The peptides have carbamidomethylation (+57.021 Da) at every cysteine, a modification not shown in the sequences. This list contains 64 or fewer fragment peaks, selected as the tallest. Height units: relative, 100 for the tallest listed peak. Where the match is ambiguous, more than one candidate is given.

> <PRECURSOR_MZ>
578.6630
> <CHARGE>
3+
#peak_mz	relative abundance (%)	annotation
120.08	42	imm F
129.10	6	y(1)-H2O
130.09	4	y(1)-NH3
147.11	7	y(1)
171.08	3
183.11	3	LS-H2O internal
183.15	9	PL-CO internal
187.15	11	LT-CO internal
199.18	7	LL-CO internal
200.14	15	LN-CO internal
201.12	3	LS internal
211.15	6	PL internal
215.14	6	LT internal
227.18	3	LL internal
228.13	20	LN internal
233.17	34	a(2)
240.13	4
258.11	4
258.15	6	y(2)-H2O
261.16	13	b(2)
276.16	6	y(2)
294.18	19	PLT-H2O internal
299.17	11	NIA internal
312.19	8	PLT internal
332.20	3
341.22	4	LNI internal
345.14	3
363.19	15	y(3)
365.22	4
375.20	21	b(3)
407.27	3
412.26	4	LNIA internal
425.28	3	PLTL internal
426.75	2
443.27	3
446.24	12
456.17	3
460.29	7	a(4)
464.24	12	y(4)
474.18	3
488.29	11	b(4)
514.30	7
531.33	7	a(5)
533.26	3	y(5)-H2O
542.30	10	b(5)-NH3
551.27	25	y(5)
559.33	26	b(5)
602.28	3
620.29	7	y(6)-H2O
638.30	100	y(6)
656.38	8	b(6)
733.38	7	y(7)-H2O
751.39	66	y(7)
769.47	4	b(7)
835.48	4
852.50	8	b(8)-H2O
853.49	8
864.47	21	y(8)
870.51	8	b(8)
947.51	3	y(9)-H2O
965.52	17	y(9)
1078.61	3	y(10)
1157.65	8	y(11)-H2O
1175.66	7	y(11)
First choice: FLNIAPLTLLSSTSEK 0.99
PTMs: none
Elemental formula: C79H132N18O25
Precursor mass error: +3.5 ppm
Share of listed intensity explained: 91%
Backbone bonds with an ion: 14 of 15
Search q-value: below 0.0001
Neutral mass: 1732.967 Da

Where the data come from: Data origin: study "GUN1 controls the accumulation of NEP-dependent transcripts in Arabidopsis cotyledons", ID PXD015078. Sampled organism(s): Arabidopsis thaliana. Recorded for this sample: strain: Col-0; genotype: wild type; material: seedlings (cotyledons); treatment: lincomycin; time: 6 days after sowing; extract: soluble protein fraction. The digesting enzyme was trypsin. Note that the instrument was Q Exactive.